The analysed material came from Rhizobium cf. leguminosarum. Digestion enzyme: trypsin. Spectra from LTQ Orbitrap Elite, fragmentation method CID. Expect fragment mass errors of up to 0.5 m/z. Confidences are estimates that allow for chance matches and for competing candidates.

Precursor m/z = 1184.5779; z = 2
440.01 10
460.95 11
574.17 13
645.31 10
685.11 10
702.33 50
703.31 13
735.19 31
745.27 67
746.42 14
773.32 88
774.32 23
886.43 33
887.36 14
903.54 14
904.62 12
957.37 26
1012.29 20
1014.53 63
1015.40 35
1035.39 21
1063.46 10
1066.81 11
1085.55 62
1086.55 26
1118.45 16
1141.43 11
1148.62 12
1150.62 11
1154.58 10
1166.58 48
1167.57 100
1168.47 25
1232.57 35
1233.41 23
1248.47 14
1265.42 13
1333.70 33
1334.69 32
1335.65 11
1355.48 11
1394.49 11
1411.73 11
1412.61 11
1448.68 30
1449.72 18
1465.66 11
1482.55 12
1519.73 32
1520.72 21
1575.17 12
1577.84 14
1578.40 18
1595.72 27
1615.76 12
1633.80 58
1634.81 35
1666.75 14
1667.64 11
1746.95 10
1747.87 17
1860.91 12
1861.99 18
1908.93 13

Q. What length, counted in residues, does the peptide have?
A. It contains 24 residues.

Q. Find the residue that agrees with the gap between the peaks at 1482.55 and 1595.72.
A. Observed difference: 113.17. Matching residue: leucine or isoleucine (L/I). Residue mass: 113.08.

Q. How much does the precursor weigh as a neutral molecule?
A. The value is 2367.141 Da, the product of (m/z − 1.00728) and 2.

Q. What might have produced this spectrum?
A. DGATYNINADTFAGAIAGALNATR (confident)

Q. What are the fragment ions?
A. 773.32: y8; 1014.53: y11; 1085.55: y12; 1633.80: y17; 702.33: y7; 1015.40: y11 isotope; 1634.81: y17 isotope; 1232.57: y13; 1333.70: y14; 886.43: y9; 1519.73: y16; 1334.69: y14 isotope; 735.19: b7; 1448.68: y15; 1595.72: b16; 1086.55: y12 isotope; 957.37: y10; 1233.41: y13 isotope; 774.32: y8 isotope; 1035.39: b10; 1520.72: y16 isotope; 1449.72: y15 isotope; 1118.45: b11-H2O; 887.36: y9 isotope; 1666.75: b17; 1265.42: b12-H2O; 703.31: y7 isotope; 574.17: y5; 1860.91: y19; 1615.76: y17-H2O; 1482.55: b15; 1667.64: b17 isotope; 1465.66: b15-NH3; 1394.49: b14-NH3; 1746.95: y18; 645.31: y6; 1063.46: y21++

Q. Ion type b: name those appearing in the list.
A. b7, b10, b15, b16 and b17.

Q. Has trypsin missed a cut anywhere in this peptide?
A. Zero.

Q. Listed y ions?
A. y5, y6, y7, y8, y9, y10, y11, y12, y13, y14, y15, y16, y17, y18, y19 and y21.

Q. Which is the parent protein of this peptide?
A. Acetylglutamate kinase (argB, B5ZN33, Rhizobium leguminosarum), residues 188 to 211 (shared; other genes: 1).